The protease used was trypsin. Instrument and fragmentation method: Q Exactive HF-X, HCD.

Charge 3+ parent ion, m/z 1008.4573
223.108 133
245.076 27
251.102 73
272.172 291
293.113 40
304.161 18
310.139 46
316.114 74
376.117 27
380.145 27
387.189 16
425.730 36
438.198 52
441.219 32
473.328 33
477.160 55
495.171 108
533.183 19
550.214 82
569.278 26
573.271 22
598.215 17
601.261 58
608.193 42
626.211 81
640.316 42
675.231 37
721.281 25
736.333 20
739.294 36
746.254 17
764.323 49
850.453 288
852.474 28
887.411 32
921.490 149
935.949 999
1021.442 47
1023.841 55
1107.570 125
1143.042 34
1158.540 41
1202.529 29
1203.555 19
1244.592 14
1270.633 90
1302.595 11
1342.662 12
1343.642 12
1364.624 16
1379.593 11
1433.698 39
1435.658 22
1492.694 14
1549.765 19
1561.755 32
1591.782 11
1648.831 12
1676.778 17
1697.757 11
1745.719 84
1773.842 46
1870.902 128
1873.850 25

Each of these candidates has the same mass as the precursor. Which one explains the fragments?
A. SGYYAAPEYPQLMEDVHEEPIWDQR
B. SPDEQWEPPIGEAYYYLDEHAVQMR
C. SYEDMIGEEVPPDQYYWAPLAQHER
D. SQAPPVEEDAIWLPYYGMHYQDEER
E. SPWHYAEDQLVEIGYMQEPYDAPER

C
Per candidate, the matched b and y ions number 0 for A, 0 for B, 21 for C, 1 for D and 2 for E.

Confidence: confident, 99%
Ion assignments: a2 at 223.11, internal-ED at 245.08, b2 at 251.10, internal-YE at 293.11, y2 at 304.16, internal-PPD at 310.14, internal-GEE at 316.11, internal-EDM at 376.12, b3 at 380.15, y7 2+ at 425.73, internal-PPDQ at 438.20, y3 at 441.22, b4-H2O at 477.16, b4 at 495.17, y4 at 569.28, a5 at 598.22, internal-PPDQY at 601.26, b5 at 626.21, y5 at 640.32, b6-H2O at 721.28, b6 at 739.29, internal-PPDQYY at 764.32, y7 at 850.45, y8 at 921.49, y15 2+ at 935.95, y9 at 1107.57, y19 2+ at 1143.04, y10 at 1270.63, y11 at 1433.70, y12 at 1561.76, y13 at 1676.78, y14 at 1773.84, y15 at 1870.90